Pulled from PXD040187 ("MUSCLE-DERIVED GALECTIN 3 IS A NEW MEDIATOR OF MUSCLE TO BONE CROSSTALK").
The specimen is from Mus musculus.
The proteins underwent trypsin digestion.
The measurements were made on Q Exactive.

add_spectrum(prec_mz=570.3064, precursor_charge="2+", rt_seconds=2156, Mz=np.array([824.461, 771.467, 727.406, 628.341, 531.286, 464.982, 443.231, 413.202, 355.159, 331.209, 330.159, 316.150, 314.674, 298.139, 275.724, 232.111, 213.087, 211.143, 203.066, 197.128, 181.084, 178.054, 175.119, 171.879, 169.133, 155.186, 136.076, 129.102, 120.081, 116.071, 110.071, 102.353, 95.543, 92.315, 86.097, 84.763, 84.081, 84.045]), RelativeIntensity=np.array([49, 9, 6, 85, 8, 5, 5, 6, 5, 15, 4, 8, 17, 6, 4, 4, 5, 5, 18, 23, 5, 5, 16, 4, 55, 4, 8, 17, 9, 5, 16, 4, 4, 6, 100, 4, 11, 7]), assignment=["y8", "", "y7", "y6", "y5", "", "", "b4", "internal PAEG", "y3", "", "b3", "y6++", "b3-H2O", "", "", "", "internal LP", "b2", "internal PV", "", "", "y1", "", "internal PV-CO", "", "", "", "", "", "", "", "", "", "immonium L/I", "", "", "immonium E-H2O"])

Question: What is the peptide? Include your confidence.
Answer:
  SDLPVPAEGVR [99%]

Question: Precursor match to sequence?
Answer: m/z calculated: 570.3064. Resulting error: 0.0 ppm.